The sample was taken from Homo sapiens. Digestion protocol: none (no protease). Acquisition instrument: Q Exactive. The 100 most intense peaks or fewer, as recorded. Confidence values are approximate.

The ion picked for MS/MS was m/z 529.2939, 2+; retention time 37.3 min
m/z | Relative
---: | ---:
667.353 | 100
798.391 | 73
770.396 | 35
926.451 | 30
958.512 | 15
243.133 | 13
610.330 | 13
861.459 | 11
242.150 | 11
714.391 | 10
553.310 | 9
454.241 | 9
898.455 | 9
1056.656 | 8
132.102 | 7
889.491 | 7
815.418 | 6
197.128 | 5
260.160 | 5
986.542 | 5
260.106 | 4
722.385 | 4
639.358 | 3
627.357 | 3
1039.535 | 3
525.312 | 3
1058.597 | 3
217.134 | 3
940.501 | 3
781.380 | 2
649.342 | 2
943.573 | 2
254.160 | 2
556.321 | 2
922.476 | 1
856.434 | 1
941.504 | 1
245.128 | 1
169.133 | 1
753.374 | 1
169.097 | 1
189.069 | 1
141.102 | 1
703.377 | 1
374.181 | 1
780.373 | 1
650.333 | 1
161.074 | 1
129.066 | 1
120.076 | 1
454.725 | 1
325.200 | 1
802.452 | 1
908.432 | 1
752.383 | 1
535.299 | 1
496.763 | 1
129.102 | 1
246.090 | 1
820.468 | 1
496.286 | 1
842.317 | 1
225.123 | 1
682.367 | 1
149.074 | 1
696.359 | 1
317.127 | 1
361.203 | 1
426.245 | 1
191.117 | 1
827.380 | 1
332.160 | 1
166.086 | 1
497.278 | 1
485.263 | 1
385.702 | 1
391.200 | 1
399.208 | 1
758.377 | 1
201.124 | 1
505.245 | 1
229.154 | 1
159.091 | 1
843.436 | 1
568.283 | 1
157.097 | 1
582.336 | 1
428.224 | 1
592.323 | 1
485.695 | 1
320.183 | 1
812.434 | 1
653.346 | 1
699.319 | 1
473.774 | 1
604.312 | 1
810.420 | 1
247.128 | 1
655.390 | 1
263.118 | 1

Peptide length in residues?
10 amino acid residues.

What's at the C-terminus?
Leucine or isoleucine, symbol L/I.

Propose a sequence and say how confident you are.
  VPFSANGRPL [near certain]

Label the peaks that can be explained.
y_1 (132.102); y_2 (229.154); y_5 (556.321); y_6 (627.357); y_7 (714.391); y_8 (861.459); y_9 (958.512); b_2 (197.128); y_6-17 (610.330); y_9-18 (940.501); a_2 (169.133); y_9-18 isotope (941.504)
Further peaks fit a co-eluting peptide: RPAEVGGMQL [z=2] - b_2 (254.160); y_2 (260.160); b_3 (325.200); y_3 (391.200); b_4 (454.241); y_5 (505.245); b_5 (553.310); y_6 (604.312); b_7 (667.353); b_8 (798.391); b_9 (926.451)